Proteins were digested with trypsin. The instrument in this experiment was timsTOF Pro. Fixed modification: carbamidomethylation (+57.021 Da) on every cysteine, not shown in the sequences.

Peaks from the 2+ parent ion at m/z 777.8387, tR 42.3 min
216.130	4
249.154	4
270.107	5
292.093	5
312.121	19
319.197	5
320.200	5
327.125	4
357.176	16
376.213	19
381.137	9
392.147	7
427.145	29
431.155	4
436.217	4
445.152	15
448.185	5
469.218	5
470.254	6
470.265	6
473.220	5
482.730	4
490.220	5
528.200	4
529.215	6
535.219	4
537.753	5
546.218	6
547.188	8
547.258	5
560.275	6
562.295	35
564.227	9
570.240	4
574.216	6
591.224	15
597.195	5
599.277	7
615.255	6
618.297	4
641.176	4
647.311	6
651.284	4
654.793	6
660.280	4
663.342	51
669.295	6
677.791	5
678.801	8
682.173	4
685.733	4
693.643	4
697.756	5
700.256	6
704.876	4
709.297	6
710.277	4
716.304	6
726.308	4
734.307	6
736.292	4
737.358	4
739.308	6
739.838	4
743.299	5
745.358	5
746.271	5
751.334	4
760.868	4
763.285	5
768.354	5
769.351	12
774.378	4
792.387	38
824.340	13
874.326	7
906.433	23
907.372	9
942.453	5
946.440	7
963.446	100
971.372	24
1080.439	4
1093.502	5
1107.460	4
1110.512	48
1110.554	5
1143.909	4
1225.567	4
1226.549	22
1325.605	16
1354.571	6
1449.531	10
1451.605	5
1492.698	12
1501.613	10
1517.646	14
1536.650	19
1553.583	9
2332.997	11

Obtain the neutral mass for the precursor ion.
A neutral mass of 1553.663 Da follows from (m/z − 1.00728) × 2.

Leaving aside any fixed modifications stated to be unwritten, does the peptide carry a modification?
Modifications to report: none.

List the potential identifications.
EAEDFGNETWGATK
Match confidence: very high, 99%

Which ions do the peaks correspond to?
312.121 is b3-H2O; 319.197 is y3; 376.213 is y4; 427.145 is b4-H2O; 445.152 is b4; 473.220 is y9-H2O++; 547.258 is y10-NH3++; 562.295 is y5; 574.216 is b5-H2O; 663.342 is y6; 669.295 is y12-NH3++; 677.791 is y12++; 746.271 is b7-NH3; 763.285 is b7; 774.378 is y7-H2O; 792.387 is y7; 874.326 is b8-H2O; 906.433 is y8; 946.440 is y9-NH3; 963.446 is y9; 1093.502 is y10-NH3; 1110.512 is y10; 1225.567 is y11; 1354.571 is y12

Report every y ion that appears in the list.
y3, y4, y5, y6, y7, y8, y9, y10, y11 and y12.